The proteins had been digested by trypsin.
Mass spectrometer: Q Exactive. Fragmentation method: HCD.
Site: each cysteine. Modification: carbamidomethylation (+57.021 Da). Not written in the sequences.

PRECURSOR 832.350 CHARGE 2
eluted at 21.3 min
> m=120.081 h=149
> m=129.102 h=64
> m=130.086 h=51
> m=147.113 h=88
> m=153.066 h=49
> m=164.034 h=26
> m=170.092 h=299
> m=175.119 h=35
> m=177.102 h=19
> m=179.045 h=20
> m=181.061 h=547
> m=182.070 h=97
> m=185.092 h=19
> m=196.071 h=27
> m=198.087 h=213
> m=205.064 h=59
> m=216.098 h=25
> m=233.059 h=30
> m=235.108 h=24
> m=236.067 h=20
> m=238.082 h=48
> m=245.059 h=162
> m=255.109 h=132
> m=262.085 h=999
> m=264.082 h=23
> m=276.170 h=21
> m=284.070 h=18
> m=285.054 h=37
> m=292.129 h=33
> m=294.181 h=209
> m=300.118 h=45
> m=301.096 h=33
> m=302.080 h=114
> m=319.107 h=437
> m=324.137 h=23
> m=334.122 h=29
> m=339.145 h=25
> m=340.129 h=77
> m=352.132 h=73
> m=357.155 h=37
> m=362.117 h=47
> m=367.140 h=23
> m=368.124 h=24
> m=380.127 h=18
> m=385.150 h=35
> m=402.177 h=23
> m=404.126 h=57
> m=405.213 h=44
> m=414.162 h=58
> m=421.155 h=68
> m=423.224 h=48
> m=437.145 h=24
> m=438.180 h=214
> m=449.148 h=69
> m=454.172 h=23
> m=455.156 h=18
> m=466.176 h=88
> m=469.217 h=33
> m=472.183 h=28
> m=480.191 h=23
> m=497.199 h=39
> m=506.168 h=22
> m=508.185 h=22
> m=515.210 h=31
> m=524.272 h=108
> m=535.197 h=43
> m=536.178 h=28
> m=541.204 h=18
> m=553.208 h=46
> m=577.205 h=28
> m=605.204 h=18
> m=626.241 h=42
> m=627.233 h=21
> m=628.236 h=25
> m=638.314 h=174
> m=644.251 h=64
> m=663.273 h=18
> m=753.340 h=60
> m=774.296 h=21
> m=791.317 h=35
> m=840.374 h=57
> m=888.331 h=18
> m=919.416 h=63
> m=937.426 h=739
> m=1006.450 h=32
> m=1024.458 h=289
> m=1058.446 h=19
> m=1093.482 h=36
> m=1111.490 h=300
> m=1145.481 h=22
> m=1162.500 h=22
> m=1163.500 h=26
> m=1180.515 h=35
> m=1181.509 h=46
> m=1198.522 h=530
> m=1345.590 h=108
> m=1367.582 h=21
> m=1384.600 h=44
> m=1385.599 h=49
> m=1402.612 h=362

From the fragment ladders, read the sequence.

The precursor at m/z 832.350, charge 2+, has a neutral mass of 1662.685 Da.

With water plus a proton (19.018) as the starting point, the y ladder from the C-terminus reads:
y1 147.113: +128.095 = K
y2 294.181: +147.068 = F
y3 423.224: +129.043 = E
y4 524.272: +101.048 = T
y5 638.314: +114.042 = N
y6 753.340: +115.026 = D
y7 840.374: +87.034 = S
y8 937.426: +97.052 = P
y9 1024.458: +87.032 = S
y10 1111.490: +87.032 = S
y11 1198.522: +87.032 = S
y12 1345.590: +147.068 = F
y13 1402.612: +57.022 = G
What remains between the final y ion and the whole peptide (MH+)? 261.08 = a gap, perhaps C(+57.02) + T, or M(+15.99) + N

b series (read from the N-terminus; start 1.007, a proton):
b2 262.085: +261.078 = a gap, perhaps C(+57.02) + T, or M(+15.99) + N
b3 319.107: +57.022 = G
b4 466.176: +147.069 = F
b5 553.208: +87.032 = S

So far the sequence reads [gap 261.078]GFSSSPSDNTEFK, with masses in place of the unread parts.

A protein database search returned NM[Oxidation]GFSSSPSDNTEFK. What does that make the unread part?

261.078 Da is NM[Oxidation], whose residues add up to 261.078.
Peptide mass: 1662.683 Da (calculated).

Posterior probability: 0.99
Peak annotations: 120.081: F immonium | 129.102: y1-18 | 130.086: y1-17 | 147.113: y1 | 185.092: internal SP | 198.087: b2-64 | 205.064: internal M[Oxidation]G | 216.098: internal NT | 235.108: internal FS | 245.059: b2-17 | 255.109: b3-64 | 262.085: b2 | 276.170: y2-18 | 292.129: internal GFS | 294.181: y2 | 300.118: internal PSD | 301.096: b3-18 | 302.080: b3-17 | 319.107: b3 | 352.132: internal M[Oxidation]GF | 402.177: b4-64 | 405.213: y3-18 | 414.162: internal PSDN | 423.224: y3 | 438.180: a4 | 449.148: b4-17 | 466.176: b4 | 469.217: y8^2 | 515.210: internal PSDNT | 524.272: y4 | 535.197: b5-18 | 536.178: b5-17 | 553.208: b5 | 638.314: y5 | 644.251: internal PSDNTE | 663.273: b7-64 | 753.340: y6 | 840.374: y7 | 919.416: y8-18 | 937.426: y8 | 1006.450: y9-18 | 1024.458: y9 | 1093.482: y10-18 | 1111.490: y10 | 1180.515: y11-18 | 1181.509: y11-18 M+1 | 1198.522: y11 | 1345.590: y12 | 1384.600: y13-18 | 1385.599: y13-18 M+1 | 1402.612: y13